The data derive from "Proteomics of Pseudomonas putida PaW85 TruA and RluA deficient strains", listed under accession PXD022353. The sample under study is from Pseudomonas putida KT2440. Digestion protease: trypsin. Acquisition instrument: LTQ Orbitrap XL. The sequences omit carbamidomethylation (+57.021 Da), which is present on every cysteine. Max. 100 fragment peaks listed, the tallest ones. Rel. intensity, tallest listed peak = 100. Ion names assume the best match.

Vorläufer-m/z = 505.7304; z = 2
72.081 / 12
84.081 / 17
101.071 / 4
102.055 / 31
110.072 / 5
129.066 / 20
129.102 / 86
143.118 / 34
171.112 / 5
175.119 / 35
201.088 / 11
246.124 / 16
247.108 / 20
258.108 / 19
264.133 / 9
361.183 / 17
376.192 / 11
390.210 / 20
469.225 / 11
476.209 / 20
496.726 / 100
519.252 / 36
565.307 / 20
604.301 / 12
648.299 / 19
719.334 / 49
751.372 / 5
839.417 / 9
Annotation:
* 101.071 = a1
* 102.055 = E immonium
* 175.119 = y1
* 201.088 = AE internal
* 264.133 = a2
* 390.210 = y4
* 496.726 = precursor-H2O++
* 519.252 = y5
* 648.299 = y6
* 719.334 = y7
Interpretation: QYAEESGAR
Confidence: almost certain
Alternatives: n/a
Chemical formula: C41H63N13O17; Precursor error: -0.2 ppm; Share of listed intensity explained: 48%; Bonds covered: 5 of 8; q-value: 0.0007; Protein's organism: Pseudomonas putida; Measured neutral mass: 1009.446 Da; Residues the ladder does not order: Q1-Y2, S6-A8
Likely also present: AGEFKDGER, charge 2, m/z 504.74; its peaks: b2 129.066, b3 258.108, y3 361.183, y4 476.209, y5 604.301, y6 751.372